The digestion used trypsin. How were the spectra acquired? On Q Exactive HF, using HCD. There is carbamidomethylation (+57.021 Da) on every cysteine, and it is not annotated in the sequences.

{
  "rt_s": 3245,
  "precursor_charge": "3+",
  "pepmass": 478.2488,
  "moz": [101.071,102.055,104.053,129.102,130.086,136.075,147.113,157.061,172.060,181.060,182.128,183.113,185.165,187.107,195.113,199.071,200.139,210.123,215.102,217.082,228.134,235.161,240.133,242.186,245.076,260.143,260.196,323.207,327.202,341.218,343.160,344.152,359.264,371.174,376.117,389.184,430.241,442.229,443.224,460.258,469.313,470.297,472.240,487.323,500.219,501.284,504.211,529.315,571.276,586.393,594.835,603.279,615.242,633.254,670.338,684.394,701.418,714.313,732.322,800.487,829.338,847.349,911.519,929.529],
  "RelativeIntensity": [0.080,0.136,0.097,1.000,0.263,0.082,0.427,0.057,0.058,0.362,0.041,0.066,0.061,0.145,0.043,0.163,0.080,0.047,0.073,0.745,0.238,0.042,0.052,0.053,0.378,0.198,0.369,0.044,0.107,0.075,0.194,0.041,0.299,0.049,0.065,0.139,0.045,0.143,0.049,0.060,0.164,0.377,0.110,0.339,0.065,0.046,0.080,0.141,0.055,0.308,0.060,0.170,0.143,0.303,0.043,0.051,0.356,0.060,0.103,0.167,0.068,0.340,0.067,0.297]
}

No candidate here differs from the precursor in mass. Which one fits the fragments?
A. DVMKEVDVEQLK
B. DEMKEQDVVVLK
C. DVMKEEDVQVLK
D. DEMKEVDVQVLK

DEMKEVDVQVLK, candidate D. Matched b and y fragment ions: 4 for A, 11 for B, 10 for C and 16 for D.

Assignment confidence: 0.99
Interpreted peaks: 147.113: y1 | 260.196: y2 | 359.264: y3 | 487.323: y4 | 586.393: y5 | 701.418: y6 | 800.487: y7 | 929.529: y8 | 529.315: y9++ | 594.835: y10++ | 245.076: b2 | 376.117: b3 | 504.211: b4 | 633.254: b5 | 732.322: b6 | 847.349: b7 | 129.102: y1-H2O | 130.086: y1-NH3 | 242.186: y2-H2O | 469.313: y4-H2O | 470.297: y4-NH3 | 684.394: y6-NH3 | 911.519: y8-H2O | 615.242: b5-H2O | 714.313: b6-H2O | 829.338: b7-H2O | 217.082: a2 | 187.107: int VD-CO | 200.139: int VQ-CO | 215.102: int VD | 228.134: int VQ | 260.143: int MK | 327.202: int VQV | 341.218: int QVL | 343.160: int DVQ | 371.174: int EMK-H2O | 389.184: int EMK | 442.229: int VDVQ | 472.240: int KEVD | 101.071: immonium Q | 102.055: immonium E | 104.053: immonium M